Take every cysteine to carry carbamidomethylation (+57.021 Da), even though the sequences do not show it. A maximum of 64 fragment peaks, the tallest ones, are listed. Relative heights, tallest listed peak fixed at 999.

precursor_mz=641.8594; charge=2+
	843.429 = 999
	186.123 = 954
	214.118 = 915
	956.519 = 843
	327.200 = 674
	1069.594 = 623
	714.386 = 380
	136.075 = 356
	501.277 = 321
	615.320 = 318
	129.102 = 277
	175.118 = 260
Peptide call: NVLIEVNPQTR - 99%
Monoisotopic mass: 1281.7041 Da | Matched intensity: 91% | Bond coverage: 7 of 10 | Protein match: Ribosomal RNA small subunit methyltransferase NEP1 (EMG1, Q92979) | Order not fixed by the main ion series: N1-V2, P8-T10
Explained peaks: y1 (175.118), a2 (186.123), b2 (214.118), b3 (327.200), y4 (501.277), y5 (615.320), y6 (714.386), y7 (843.429), y8 (956.519), y9 (1069.594)

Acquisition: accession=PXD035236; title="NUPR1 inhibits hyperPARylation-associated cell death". Taxonomy: Homo sapiens. Enzyme: trypsin. Instrument: Q Exactive Plus; fragmentation: HCD.